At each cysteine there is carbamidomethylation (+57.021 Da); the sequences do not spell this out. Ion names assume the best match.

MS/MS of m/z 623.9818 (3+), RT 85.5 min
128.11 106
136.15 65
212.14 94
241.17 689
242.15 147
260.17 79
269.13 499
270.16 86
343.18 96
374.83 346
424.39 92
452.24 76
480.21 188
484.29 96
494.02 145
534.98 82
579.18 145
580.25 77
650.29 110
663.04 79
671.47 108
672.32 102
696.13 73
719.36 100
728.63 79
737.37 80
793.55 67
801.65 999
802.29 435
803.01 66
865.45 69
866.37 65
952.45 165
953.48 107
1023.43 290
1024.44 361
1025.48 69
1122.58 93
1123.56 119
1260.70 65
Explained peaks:
m/z 260.17: y2 +LK
m/z 374.83: y6^2
m/z 803.01: y15^2
m/z 424.39: b4
m/z 269.13: b5^2 +L
m/z 952.45: b9
m/z 1122.58: b11 +GL
m/z 737.37: b14^2 +TSY
m/z 728.63: b14-18^2
m/z 136.15: immonium Y
m/z 953.48: b9 isotope
Best hit: HQTGLTGPCGLTSYHLK (tentative)
Precursor neutral mass: 1868.924 Da

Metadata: Sample origin: Danio rerio. Sample conditions: material: extracellular vesicles. The proteins underwent trypsin digestion. Note that the data were acquired on LTQ Orbitrap with HCD fragmentation. The fragment scans are low resolution (about ±0.5 m/z).